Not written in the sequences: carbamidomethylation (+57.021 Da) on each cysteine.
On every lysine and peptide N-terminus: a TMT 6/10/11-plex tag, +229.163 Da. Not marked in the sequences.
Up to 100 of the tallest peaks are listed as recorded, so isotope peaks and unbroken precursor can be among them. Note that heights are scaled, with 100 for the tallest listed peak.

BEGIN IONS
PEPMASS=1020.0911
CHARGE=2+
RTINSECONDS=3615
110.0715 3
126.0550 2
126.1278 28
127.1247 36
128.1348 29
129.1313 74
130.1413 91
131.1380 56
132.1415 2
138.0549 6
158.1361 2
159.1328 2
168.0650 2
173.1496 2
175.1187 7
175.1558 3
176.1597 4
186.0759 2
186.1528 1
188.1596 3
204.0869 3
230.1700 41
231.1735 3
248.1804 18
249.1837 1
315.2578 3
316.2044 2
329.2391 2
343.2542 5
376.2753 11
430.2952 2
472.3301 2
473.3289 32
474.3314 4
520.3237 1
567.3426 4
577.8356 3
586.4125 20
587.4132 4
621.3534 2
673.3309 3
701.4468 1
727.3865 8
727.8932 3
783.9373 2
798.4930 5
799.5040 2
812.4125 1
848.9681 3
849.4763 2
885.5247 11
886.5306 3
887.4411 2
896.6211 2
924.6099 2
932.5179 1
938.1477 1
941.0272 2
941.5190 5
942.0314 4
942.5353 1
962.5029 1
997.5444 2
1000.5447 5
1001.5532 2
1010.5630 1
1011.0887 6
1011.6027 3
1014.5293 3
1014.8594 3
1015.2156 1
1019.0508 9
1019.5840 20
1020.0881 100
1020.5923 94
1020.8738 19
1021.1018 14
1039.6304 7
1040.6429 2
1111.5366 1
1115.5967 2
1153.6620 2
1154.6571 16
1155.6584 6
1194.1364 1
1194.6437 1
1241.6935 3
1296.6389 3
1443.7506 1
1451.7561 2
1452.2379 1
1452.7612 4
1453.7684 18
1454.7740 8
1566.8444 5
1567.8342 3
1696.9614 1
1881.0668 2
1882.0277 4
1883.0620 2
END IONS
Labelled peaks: 376.28 is y1, 473.33 is y2, 586.41 is y3, 701.45 is y4, 798.49 is y5, 885.52 is y6, 1000.54 is y7, 1115.60 is y8, 848.97 is y11^2, 343.25 is b1, 567.34 is b3, 924.61 is b4, 1039.63 is b5, 1154.66 is b6, 577.84 is b6^2, 1241.69 is b7, 621.35 is b7^2, 1453.77 is b9, 727.39 is b9^2, 1566.84 is b10, 783.94 is b10^2, 315.26 is a1, 1011.09 is precursor-18^2, 1020.09 is precursor^2, 110.07 is Imm-H, 230.17 is tag ion, 126.13 is reporter ion, 127.12 is reporter ion, 128.13 is reporter ion, 129.13 is reporter ion, 130.14 is reporter ion, 131.14 is reporter ion, 132.14 is reporter ion M+1, 231.17 is tag ion M+1, 474.33 is y2 M+1, 587.41 is y3 M+1, 727.89 is b9^2 M+1, 849.48 is y11^2 M+1, 886.53 is y6 M+1, 1001.55 is y7 M+1, 1020.59 is precursor^2 M+1, 1021.10 is precursor^2 M+2, 1040.64 is b5 M+1, 1155.66 is b6 M+1, 1454.77 is b9 M+1, 1567.83 is b10 M+1
Proposed peptide: LSHKDDSPDLPK
Conf.: very strong
Modified residues: only the fixed ones
Chemical formula: C82[13C]12H154N19[15N]3O27
Calculated mass: 2038.1667 Da
Mass error: +0.4 ppm
Bond coverage: 10 of 11
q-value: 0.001
Organism: Bos taurus
Measured neutral mass: 2038.168 Da
Peptide ends: one end was not made by the enzyme

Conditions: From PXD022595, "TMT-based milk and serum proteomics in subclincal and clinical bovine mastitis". The analysed material came from Bos taurus. Naturally occurring bovine mastitis was studied by quantifying milk and serum proteome changes in healthy cows, cows with subclinical mastitis and cows with clinical mastitis. Samples from individual cows were TMT sixplex labelled together with a pooled internal standard and analysed by shotgun LC-MS/MS; these runs are the serum sets. Proteins were cut into peptides with trypsin. Spectra from Q Exactive.